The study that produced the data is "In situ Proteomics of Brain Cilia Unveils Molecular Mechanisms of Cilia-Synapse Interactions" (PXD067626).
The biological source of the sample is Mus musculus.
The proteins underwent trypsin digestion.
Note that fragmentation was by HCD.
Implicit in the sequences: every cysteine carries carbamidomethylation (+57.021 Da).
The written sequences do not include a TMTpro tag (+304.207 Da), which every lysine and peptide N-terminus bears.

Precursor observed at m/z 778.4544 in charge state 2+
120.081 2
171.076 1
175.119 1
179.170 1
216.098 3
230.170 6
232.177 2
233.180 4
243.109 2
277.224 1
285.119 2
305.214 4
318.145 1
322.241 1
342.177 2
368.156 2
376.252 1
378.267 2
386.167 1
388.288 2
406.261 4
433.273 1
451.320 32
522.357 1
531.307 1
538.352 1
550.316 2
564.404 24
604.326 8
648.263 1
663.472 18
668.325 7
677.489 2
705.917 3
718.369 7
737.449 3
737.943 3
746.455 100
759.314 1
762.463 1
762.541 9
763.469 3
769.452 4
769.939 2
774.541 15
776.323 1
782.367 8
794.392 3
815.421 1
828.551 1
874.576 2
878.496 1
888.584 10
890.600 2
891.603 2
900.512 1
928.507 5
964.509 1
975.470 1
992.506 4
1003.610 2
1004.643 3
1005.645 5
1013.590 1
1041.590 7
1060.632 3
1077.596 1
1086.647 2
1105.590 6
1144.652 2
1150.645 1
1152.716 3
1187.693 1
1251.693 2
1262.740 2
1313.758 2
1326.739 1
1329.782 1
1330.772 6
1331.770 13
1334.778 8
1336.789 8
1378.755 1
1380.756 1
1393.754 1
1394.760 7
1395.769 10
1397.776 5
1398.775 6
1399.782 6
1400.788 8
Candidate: TM[+15.9949]DNPLLK
Confidence in the match: confident
Mods: oxidation on M2
Mass error: +0.4 ppm
Protein's organism: Mus musculus
Measured neutral mass: 1554.894 Da
Cleavage: one end was not made by the enzyme
Annotated peaks:
451.320: y1
564.404: y2
677.489: y3
774.541: y4
888.584: y5
1003.610: y6
1150.645: y7
406.261: b1
668.325: b3
782.367: b4
992.506: b6
1105.590: b7
1086.647: y7-CH4SO
604.326: b3-CH4SO
718.369: b4-CH4SO
815.421: b5-CH4SO
928.507: b6-CH4SO
975.470: b6-NH3
1041.590: b7-CH4SO
378.267: a1
964.509: a6
1077.596: a7
746.455: p-CH4SO^2
769.452: p-H2O^2
769.939: p-NH3^2
305.214: cleaved tag